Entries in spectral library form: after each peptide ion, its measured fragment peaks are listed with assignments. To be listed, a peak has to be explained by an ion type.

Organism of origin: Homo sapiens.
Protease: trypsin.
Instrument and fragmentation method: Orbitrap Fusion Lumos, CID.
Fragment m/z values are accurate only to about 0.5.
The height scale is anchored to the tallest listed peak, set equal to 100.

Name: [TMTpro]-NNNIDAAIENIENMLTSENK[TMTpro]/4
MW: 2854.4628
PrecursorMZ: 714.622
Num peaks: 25
441.98 11 y5++
451.36 41 y1
509.49 79 b7++
548.37 11 y2-NH3
565.55 100 y2
566.40 40 y2 isotope
647.39 25 b3
685.55 37 y9++
694.42 16 y3
743.93 30 b11++
760.41 10 b4
781.54 17 y4
799.13 25 y11++
808.68 9 b12++
863.42 16 y12++
882.57 10 y5
920.30 23 y13++
931.28 41 b14++
946.55 13 b6
955.72 10 y14++
987.73 18 b15++
1017.52 23 b7
1018.52 10 b7 isotope
1038.32 18 b16++
1048.75 14 y16++
Assignment confidence: confident, 99%

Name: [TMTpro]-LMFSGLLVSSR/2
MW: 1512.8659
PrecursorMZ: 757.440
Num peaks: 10
418.31 36 b1
549.41 24 b2
731.41 22 y7
748.34 100 prec-H2O++
840.59 20 b5
953.56 21 b6
965.55 29 y9
1066.62 18 b7
1096.63 54 y10
1097.56 21 y10 isotope
Assignment confidence: confident, 98%

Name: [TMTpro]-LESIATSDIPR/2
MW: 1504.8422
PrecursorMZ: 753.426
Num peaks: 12
385.32 65 y3
418.35 34 b1
606.48 21 a3
634.44 30 b3
729.62 32 b4-H2O
744.35 78 prec-H2O++
818.63 21 b5
872.36 32 y8
959.57 31 y9
1088.51 41 y10
1121.63 100 b8
1122.54 25 b8 isotope
Assignment confidence: confident, 98%

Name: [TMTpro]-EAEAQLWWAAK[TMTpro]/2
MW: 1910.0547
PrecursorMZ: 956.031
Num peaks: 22
434.28 24 b1
451.36 69 y1
522.38 44 y2
593.48 47 y3
634.35 29 b3
779.54 65 y4
780.45 17 y4 isotope
833.46 54 b5
834.43 16 b5 isotope
946.85 100 prec-H2O++
965.57 26 y5
1078.77 20 y6
1132.65 66 b7
1133.62 21 b7 isotope
1277.72 21 y8
1318.64 44 b8
1319.67 22 b8 isotope
1389.72 42 b9
1390.69 16 b9 isotope
1460.72 37 b10
1477.76 23 y10
1478.75 18 y10 isotope
Assignment confidence: confident, 99%